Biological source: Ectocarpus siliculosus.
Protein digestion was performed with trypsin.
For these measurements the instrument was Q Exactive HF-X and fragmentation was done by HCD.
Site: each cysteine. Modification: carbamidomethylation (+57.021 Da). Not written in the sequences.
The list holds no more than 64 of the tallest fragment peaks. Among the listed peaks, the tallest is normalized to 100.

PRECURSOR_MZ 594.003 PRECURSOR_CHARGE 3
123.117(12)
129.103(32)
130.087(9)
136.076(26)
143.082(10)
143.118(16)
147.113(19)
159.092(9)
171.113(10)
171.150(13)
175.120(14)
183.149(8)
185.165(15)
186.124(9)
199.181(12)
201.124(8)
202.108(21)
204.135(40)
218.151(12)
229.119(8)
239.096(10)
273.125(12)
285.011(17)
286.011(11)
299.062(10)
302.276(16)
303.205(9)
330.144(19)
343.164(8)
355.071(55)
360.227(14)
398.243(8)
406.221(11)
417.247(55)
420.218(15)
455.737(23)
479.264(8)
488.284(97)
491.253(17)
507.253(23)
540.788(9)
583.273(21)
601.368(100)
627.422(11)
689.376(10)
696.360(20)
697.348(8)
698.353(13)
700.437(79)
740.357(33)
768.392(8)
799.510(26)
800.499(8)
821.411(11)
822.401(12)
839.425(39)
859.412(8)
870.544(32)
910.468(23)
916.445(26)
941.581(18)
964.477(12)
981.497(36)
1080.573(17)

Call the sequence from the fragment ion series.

With a charge of 3+, the precursor at m/z 594.003 amounts to 1778.987 Da as a neutral molecule.

y ladder from the C-terminus, baseline water + proton = 19.018:
y1 147.113: +128.095 = K
y2 204.135: +57.022 = G
y3 303.205: +99.070 = V
y4 360.227: +57.022 = G
y5 417.247: +57.020 = G
y6 488.284: +71.037 = A
y7 601.368: +113.084 = L/I
y8 700.437: +99.069 = V
y9 799.510: +99.073 = V
y10 870.544: +71.034 = A
y11 941.581: +71.037 = A
What is left from the last y ion to MH+: 838.41 = a gap that this step does not resolve

b series, read from the N-terminus, beginning at a proton (1.007):
b2 143.082: +142.075 = a gap consistent with A + A
b? 740.357: +597.275 = a gap that this step does not resolve
b? 839.425: +99.068 = V
b? 910.468: +71.043 = A
b? 981.497: +71.029 = A
b? 1080.573: +99.076 = V

So far the sequence reads {142.075}{597.275}VAAVVLAGGVGK, with masses in place of the unread parts. Leu and Ile weigh the same, so both are written L.

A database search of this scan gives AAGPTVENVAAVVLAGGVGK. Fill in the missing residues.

142.075 = AA (calculated 142.074)
597.275 = GPTVEN (calculated 597.276)
The peptide's calculated mass is 1778.989 Da.

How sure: 0.99
Peaks accounted for:
147.113: y1
204.135: y2
303.205: y3
360.227: y4
417.247: y5
488.284: y6
601.368: y7
700.437: y8
799.510: y9
870.544: y10
941.581: y11
143.082: b2
740.357: b8
839.425: b9
910.468: b10
981.497: b11
1080.573: b12
129.103: y1-H2O
130.087: y1-NH3
186.124: y2-H2O
479.264: b6-H2O
821.411: b9-H2O
822.401: b9-NH3
964.477: b11-NH3
143.118: internal VA-CO
171.113: internal VA
201.124: internal TV
229.119: internal VE
343.164: internal VEN